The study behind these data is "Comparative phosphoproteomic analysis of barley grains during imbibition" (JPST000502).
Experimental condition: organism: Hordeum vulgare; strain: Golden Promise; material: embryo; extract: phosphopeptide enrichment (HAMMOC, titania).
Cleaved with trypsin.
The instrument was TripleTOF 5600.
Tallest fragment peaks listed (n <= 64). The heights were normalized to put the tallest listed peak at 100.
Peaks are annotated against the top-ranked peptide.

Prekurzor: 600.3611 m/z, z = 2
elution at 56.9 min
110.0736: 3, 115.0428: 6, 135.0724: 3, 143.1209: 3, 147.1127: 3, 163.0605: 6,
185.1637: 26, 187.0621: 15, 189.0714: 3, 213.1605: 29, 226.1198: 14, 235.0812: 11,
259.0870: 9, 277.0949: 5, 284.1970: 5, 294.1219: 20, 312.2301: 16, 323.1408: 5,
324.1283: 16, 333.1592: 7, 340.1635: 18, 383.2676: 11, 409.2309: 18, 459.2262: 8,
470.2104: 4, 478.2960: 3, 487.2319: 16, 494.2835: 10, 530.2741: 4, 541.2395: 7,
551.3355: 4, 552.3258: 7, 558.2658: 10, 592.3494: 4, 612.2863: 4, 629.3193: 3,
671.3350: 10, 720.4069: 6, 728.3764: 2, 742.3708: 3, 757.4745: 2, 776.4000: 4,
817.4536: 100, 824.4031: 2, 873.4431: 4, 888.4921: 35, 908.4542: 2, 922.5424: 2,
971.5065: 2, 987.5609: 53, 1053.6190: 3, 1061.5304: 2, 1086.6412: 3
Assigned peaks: y1 at 147.1127 | y4 at 478.2960 | y5 at 592.3494 | y6 at 720.4069 | y7 at 817.4536 | y7++ at 409.2309 | y8 at 888.4921 | y9 at 987.5609 | y9++ at 494.2835 | y10 at 1086.6412 | b2 at 213.1605 | b3 at 312.2301 | b4 at 383.2676 | b10 at 1053.6190 | a2 at 185.1637 | internal PQ at 226.1198 | internal PQN at 340.1635 | internal PQNF at 487.2319 | internal PQNFA at 558.2658
Peptide: LVVAPQNFAIK, firm, 99%
Mass error: +0.2 ppm | Explained intensity: 66% | Bond coverage: 8 of 10 | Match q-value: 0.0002 | Residues the ladder does not order: F8-I10